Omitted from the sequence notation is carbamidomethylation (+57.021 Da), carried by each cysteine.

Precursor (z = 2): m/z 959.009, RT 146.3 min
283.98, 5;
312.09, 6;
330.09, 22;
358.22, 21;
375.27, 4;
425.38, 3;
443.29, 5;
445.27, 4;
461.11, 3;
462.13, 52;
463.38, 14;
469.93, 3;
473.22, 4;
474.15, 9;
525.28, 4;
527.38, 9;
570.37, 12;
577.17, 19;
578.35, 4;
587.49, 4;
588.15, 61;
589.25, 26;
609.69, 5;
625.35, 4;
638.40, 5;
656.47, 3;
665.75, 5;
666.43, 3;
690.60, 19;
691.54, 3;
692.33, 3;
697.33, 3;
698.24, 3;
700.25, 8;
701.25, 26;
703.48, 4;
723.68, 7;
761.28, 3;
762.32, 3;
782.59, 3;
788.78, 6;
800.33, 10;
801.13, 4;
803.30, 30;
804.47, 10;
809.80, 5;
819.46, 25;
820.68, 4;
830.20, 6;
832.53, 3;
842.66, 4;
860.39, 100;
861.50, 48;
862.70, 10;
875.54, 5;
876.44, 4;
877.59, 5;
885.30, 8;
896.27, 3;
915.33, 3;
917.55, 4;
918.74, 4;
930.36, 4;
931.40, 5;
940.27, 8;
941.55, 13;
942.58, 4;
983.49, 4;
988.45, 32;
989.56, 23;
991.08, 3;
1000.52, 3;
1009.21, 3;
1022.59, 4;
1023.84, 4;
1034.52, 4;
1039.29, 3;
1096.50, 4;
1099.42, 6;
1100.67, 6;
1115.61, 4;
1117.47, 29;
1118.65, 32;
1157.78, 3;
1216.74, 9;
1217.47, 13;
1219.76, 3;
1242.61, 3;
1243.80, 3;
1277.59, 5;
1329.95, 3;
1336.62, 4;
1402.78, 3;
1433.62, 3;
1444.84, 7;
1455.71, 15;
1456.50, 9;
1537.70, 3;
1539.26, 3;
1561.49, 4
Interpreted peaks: y3 at 375.27; y4 at 462.13; y5 at 577.17; y7 at 803.30; y8 at 860.39; y9 at 988.45; y10 at 1117.47; y11 at 1216.74; y13 at 1444.84; b4 at 473.22; b5 at 588.15; b6 at 701.25; b7 at 800.33; b13 at 1455.71; b10-H2O at 1096.50; a3 at 330.09; b3 or y3-NH3 at 358.22; y5 isotope at 578.35; b5 isotope at 589.25; b7 isotope at 801.13; y7 isotope at 804.47; y8 isotope at 861.50; y9 isotope at 989.56
Candidates, best first:
  [Gln->pyro-Glu]-QFVDDLVEKGLLDSVTR - near certain
Monoisotopic mass: 1915.9891 Da; Matched intensity: 56%; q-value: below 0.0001; Precursor neutral mass: 1916.003 Da

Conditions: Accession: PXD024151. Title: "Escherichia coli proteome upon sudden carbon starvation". The specimen is from Escherichia coli. Experimental condition: material: cells. Digestion protease: trypsin. The mass spectrometer used was LTQ Orbitrap Elite, with CID as the fragmentation method. Fragment masses are of low resolution, good to about 0.5 m/z.